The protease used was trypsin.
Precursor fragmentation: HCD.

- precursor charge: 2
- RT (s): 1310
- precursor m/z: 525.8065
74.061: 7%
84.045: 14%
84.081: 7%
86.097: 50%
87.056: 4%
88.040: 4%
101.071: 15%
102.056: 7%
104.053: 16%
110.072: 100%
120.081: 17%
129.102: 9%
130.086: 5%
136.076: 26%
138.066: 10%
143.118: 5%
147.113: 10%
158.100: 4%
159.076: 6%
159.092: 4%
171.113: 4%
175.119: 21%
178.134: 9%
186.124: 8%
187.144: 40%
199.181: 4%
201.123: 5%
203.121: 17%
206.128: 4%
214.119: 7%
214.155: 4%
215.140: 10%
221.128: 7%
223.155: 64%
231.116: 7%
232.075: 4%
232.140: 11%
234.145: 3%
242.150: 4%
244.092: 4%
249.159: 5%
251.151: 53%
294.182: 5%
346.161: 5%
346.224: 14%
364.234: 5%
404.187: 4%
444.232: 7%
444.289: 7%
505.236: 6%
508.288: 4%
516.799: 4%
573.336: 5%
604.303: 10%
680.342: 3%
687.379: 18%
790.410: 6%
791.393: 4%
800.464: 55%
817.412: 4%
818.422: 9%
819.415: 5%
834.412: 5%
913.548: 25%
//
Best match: HLINEVVAR
Estimated probability: 99%
PTMs: none | Chemical formula: C46H79N15O13 | Calculated monoisotopic mass: 1049.5982 Da | Matched intensity: 56% | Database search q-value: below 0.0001 | Observed mass: 1049.598 Da | Stretches of unproven order: V6-A8
Marked peaks:
110.07 → imm(H)
223.16 → a2
800.46 → y7
251.15 → b2
86.10 → imm(L/I)
913.55 → y8
175.12 → y1
687.38 → y6
346.22 → b3-18
84.05 → imm(E-18)
444.29 → y4
102.06 → imm(E)
143.12 → internal VA-28
573.34 → y5
364.23 → b3
244.09 → internal NE
87.06 → imm(N)
171.11 → internal VA
516.80 → prec-18^2